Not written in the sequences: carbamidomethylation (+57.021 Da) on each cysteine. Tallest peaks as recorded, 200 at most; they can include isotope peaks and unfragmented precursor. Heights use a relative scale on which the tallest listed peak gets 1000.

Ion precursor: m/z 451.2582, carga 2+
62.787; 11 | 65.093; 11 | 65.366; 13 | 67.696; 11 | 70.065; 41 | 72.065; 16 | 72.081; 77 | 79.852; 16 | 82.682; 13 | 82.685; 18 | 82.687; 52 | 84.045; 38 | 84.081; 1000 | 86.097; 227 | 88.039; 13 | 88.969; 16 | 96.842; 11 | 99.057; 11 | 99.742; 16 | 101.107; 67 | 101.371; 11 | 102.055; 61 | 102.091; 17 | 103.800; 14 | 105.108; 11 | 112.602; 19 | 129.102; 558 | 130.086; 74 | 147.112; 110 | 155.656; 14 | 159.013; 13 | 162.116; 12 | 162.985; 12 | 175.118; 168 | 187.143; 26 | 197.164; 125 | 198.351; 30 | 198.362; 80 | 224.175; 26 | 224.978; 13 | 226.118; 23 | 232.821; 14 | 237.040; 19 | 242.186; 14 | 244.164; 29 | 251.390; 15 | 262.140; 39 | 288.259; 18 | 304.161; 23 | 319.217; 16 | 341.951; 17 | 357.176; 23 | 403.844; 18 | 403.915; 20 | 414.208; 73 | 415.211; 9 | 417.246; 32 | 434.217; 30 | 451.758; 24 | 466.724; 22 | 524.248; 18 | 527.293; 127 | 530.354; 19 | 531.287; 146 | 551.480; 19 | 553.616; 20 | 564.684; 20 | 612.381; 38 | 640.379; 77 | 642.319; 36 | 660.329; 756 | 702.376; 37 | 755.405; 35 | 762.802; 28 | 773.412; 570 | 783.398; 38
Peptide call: KIENLER (prob. 98%)
Mods: none
Formula: C38H68N12O13
Theoretical neutral mass: 900.5029 Da
Intensity explained: 58%
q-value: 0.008
Residues the ladder does not order: none
Ion assignments: 175.118 y1+ +R, 304.161 y2+ +E, 417.246 y3+ +L, 531.287 y4+ +N, 660.329 y5+ +E, 773.412 y6+ +I, 242.186 b2+ +KI, 642.319 y5-H2O+, 755.405 y6-H2O+, 224.175 b2-H2O+, 101.107 a1+, 357.176 int(IEN), 84.045 Imm-E-H2O, 84.081 Imm-K-NH3, 86.097 Imm-L/I, 102.055 Imm-E

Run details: Sample origin: Schistosoma mansoni. Experimental condition: material: esophageal fragment of adult worm; time: adult, 45 days after mouse infection. For digestion, trypsin was used. MS used: Q Exactive HF.